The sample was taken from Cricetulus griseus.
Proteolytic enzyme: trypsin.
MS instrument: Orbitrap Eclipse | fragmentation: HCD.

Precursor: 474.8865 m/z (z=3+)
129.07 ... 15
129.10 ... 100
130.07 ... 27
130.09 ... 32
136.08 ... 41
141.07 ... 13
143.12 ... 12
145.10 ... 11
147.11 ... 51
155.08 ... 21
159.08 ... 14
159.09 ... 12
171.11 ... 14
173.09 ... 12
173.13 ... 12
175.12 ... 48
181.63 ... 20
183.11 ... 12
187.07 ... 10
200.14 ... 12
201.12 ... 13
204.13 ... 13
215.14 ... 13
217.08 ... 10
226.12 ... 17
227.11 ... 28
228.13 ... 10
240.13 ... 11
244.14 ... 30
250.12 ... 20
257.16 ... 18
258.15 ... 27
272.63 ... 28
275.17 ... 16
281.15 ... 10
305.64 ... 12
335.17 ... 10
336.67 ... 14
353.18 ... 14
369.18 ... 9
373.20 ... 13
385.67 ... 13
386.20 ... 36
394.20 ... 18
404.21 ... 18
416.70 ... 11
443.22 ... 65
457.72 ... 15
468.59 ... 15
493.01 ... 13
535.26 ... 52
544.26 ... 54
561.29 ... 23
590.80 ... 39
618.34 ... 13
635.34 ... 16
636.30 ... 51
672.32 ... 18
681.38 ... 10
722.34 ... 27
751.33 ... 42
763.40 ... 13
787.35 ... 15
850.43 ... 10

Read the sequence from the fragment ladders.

With m/z 474.8865 and charge 3+, the precursor has a neutral mass of 1421.638 Da.

Reading the y ions from the C-terminus, with water plus a proton (19.018) as the start:
y1 147.11: +128.09 = K
y2 275.17: +128.06 = Q
y3 404.21: +129.04 = E
y4 535.26: +131.05 = M
y5 636.30: +101.04 = T
y6 751.33: +115.03 = D
From the last y ion to the whole peptide (MH+): 671.31 = an unassigned stretch

Take a proton (1.007) as the start and read the b series from the N-terminus:
b2 244.14: +243.13 = possibly D + K, or R + S (order not shown)
b4 544.26: +300.12 = possibly H + Y, or N + W (order not shown)
b5 672.32: +128.06 = Q
b6 787.35: +115.03 = D

These singly charged ions give only part of the sequence: <243.13><300.12>QDTMEQK.

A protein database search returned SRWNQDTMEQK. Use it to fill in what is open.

SR accounts for the 243.13 gap (calc. 243.133).
WN accounts for the 300.12 gap (calc. 300.122).
The peptide's calculated mass is 1421.636 Da.

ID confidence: 99%
Ion assignments:
147.11: y1+ +K
275.17: y2+ +Q
404.21: y3+ +E
535.26: y4+ +M
636.30: y5+ +T
751.33: y6+ +D
244.14: b2+ +SR
544.26: b4+ +WN
272.63: b4++
672.32: b5+ +Q
336.67: b5++
787.35: b6+ +D
129.10: y1-H2O+
130.09: y1-NH3+
257.16: y2-H2O+
258.15: y2-NH3+
386.20: y3-H2O+
227.11: b2-NH3+
385.67: b6-NH3++
159.09: imm. W